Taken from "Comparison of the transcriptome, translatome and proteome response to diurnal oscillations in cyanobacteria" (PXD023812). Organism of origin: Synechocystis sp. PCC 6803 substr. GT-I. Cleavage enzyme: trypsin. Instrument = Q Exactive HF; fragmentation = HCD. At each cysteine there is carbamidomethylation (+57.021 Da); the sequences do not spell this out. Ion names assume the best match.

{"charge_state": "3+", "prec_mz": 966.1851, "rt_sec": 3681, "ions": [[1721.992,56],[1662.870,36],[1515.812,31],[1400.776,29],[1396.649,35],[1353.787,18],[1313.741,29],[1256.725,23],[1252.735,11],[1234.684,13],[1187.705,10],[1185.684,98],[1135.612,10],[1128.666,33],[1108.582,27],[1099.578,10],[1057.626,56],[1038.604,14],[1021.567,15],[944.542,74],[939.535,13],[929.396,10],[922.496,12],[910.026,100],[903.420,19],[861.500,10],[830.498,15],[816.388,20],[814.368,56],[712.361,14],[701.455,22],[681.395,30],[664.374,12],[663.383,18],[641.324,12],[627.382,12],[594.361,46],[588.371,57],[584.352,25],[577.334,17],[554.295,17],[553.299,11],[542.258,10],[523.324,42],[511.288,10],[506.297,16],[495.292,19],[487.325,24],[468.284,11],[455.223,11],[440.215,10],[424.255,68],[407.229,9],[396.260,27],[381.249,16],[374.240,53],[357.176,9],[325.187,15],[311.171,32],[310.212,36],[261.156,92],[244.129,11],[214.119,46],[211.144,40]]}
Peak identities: 261.156 [y2], 374.240 [y3], 487.325 [y4], 588.371 [y5], 701.455 [y6], 830.498 [y7], 944.542 [y8], 1057.626 [y9], 1128.666 [y10], 1185.684 [y11], 1256.725 [y12], 1313.741 [y13], 1400.776 [y14], 1515.812 [y15], 1662.870 [y16], 1108.582 [y22^2], 214.119 [b2], 311.171 [b3], 424.255 [b4], 523.324 [b5], 594.361 [b6], 681.395 [b7], 1135.612 [b12], 1234.684 [b13], 244.129 [y2-NH3], 1099.578 [y22-H2O^2], 407.229 [b4-NH3], 506.297 [b5-NH3], 577.334 [b6-NH3], 663.383 [b7-H2O], 396.260 [a4], 310.212 [internal PIV], 325.187 [internal NPI], 357.176 [internal INE], 381.249 [internal PIVA], 455.223 [internal PAGTQ], 468.284 [internal PIVAS], 554.295 [internal PAGTQV]
Leading candidate: VNPIVASPAGTQVFDSGAGAINEITLINK
Confidence in the match: confident
Close rivals: none
Elemental formula: C128H210N34O42; Monoisotopic mass: 2895.5342 Da; Precursor mass error: -0.2 ppm; Share of listed intensity explained: 68%; Backbone bonds with an ion: 22 of 28; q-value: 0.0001; Source protein: General secretion pathway protein D (gspD, P74189); Position in protein: 657-685; Taxon: Synechocystis sp.; Precursor neutral mass: 2895.533 Da; Stretches of unproven order: V1-N2, P8-Q12, N28-K29
Likely co-fragmented peptide: LPPGTITTLVQNIPQLAR/2 at m/z 966.57, with 211.144 [b2], 584.352 [y5], 939.535 [y8], 1038.604 [y9], 1252.735 [y11], 1353.787 [y12], 1721.992 [y16]